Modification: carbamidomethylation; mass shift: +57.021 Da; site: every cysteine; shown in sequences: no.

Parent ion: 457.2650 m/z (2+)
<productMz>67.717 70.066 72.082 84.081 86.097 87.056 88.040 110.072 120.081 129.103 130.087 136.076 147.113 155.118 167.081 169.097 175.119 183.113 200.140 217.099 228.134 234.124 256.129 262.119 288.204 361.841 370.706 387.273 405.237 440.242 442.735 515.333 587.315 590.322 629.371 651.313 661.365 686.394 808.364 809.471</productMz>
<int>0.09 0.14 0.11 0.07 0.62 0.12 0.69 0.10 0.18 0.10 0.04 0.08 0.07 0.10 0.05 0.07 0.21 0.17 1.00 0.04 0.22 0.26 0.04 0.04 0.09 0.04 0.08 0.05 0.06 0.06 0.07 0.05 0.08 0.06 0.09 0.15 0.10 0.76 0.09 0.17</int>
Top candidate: NLGNQVIR [near certain]
PTMs: none; Theoretical neutral mass: 912.5141 Da; Precursor mass error: +1.5 ppm; Bond coverage: 6 of 7; Neutral mass: 912.515 Da; Order taken from the database: N1-L2
Peaks accounted for: 72.082: imm(V) | 86.097: imm(L/I) | 87.056: a1 | 175.119: y1 | 200.140: a2 | 228.134: b2 | 288.204: y2 | 387.273: y3 | 515.333: y4 | 629.371: y5 | 686.394: y6

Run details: The study covers Caenorhabditis briggsae and Pristionchus pacificus. Conditions of this sample: material: whole animals (gravid adults); genotype: wild type; treatment: IgG control (rabbit IgG); time: adult; extract: immunoprecipitation. Proteins were subjected to digestion with trypsin. Data were collected with HCD fragmentation on Q Exactive Plus.